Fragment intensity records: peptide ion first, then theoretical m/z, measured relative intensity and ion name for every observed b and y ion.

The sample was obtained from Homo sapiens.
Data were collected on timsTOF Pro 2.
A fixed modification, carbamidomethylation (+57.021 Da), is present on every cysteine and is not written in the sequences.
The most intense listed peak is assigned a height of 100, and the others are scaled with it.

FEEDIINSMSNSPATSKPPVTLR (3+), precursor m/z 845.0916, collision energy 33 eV
mz:277.118 int:45 b2
mz:406.161 int:48 b3
mz:521.188 int:46 b4
mz:535.322 int:46 y10++
mz:583.848 int:38 y11++
mz:585.372 int:16 y5
mz:634.272 int:74 b5
mz:682.425 int:37 y6
mz:684.386 int:60 y13++
mz:727.902 int:49 y14++
mz:747.356 int:99 b6
mz:793.422 int:100 y15++
mz:810.520 int:39 y7
mz:836.938 int:35 y16++
mz:861.399 int:44 b7
mz:893.959 int:46 y17++
mz:897.552 int:38 y8
mz:948.431 int:15 b8
mz:950.501 int:84 y18++
mz:1007.044 int:33 y19++
mz:1064.557 int:26 y20++
mz:1079.471 int:22 b9
mz:1123.536 int:21 b21++
mz:1129.078 int:41 y21++
mz:1166.689 int:24 y11
mz:1280.546 int:15 b11
mz:1367.578 int:7 b12

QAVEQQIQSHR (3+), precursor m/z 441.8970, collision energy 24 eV
mz:312.178 int:22 y2
mz:384.709 int:24 y6++
mz:399.210 int:100 y3
mz:428.214 int:56 b4
mz:448.738 int:39 y7++
mz:513.260 int:75 y8++
mz:527.268 int:61 y4
mz:556.273 int:42 b5
mz:562.794 int:66 y9++
mz:598.313 int:48 y10++
mz:640.353 int:61 y5
mz:684.331 int:22 b6
mz:768.411 int:9 y6
mz:797.415 int:16 b7
mz:896.470 int:26 y7

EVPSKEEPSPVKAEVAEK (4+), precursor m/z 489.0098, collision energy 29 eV
mz:446.261 int:54 y4
mz:485.782 int:76 y9++
mz:529.298 int:42 y10++
mz:575.304 int:40 y5
mz:577.824 int:51 y11++
mz:646.341 int:81 y6
mz:689.864 int:49 b13++
mz:770.914 int:100 y14++
mz:774.436 int:48 y7
mz:799.383 int:30 b7
mz:814.430 int:58 y15++
mz:873.504 int:22 y8
mz:970.557 int:16 y9
mz:1057.589 int:34 y10
mz:1154.642 int:46 y11
mz:1412.727 int:20 y13

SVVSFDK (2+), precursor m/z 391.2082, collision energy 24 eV
mz:262.140 int:64 y2
mz:409.208 int:77 y3
mz:496.240 int:100 y4
mz:520.277 int:46 b5
mz:595.309 int:91 y5

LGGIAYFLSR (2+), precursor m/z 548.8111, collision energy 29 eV
mz:228.134 int:55 b3
mz:341.218 int:13 b4
mz:412.255 int:46 b5
mz:522.303 int:41 y4
mz:685.367 int:74 y5
mz:756.404 int:100 y6
mz:869.488 int:38 y7
mz:926.509 int:7 y8
mz:983.531 int:42 y9

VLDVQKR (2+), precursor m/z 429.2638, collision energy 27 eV
mz:328.187 int:9 b3
mz:431.272 int:18 y3
mz:530.341 int:44 y4
mz:555.314 int:8 b5
mz:645.368 int:100 y5
mz:683.409 int:13 b6
mz:758.452 int:44 y6

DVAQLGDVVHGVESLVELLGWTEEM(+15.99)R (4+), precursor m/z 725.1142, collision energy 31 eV
mz:660.333 int:22 b13++
mz:681.287 int:35 y5
mz:689.837 int:23 y11++
mz:760.391 int:100 b15++
mz:798.399 int:50 b8
mz:809.925 int:88 b16++
mz:867.367 int:52 y6
mz:930.989 int:44 b18++
mz:1016.042 int:58 b20++
mz:1279.599 int:57 y10
mz:1378.667 int:28 y11